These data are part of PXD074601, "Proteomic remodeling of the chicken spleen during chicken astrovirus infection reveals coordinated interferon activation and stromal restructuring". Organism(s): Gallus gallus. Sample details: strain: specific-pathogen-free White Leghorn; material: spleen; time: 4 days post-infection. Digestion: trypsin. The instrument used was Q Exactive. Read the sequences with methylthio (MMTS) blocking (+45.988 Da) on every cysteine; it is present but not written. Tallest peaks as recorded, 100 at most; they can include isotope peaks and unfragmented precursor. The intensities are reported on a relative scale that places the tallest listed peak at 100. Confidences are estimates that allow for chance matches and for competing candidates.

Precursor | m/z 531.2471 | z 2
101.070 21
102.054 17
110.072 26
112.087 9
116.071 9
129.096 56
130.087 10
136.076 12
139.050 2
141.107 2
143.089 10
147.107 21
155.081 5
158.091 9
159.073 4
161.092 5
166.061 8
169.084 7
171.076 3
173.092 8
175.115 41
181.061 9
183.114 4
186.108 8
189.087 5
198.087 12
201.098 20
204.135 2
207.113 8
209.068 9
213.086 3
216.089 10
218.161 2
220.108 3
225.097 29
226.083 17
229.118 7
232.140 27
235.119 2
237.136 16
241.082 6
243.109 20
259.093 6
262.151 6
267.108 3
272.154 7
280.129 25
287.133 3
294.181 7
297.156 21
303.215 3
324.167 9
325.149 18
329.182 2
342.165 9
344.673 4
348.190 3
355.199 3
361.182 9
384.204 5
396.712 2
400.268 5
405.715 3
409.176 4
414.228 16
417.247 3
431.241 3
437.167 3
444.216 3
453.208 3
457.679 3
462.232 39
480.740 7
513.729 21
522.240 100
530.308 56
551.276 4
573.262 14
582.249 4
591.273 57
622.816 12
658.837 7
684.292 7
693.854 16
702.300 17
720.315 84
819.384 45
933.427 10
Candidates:
1. QNVEETEGR | 99%
Elemental formula: C41H68N14O19
Monoisotopic mass: 1060.4785 Da
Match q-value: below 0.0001
Protein: Mono-ADP ribosylhydrolase 2 (MACROD2, A0A8V0ZC75)
Measured neutral mass: 1060.480 Da
Order not shown by the fragments: G8-R9
Identified fragments: 101.070 a1+, 102.054 immonium E, 112.087 immonium R-NH3, 158.091 y1-NH3+, 225.097 b2-H2O+, 226.083 b2-NH3+, 229.118 int VE, 232.140 y2+, 241.082 int EE-H2O, 243.109 b2+, 259.093 int EE, 287.133 y5-H2O++, 324.167 b3-H2O+, 325.149 b3-NH3+, 361.182 y3+, 444.216 y4-H2O+, 453.208 b4-H2O+, 462.232 y4+, 522.240 prec-H2O++, 573.262 y5-H2O+, 582.249 b5-H2O+, 591.273 y5+, 702.300 y6-H2O+, 720.315 y6+, 819.384 y7+, 933.427 y8+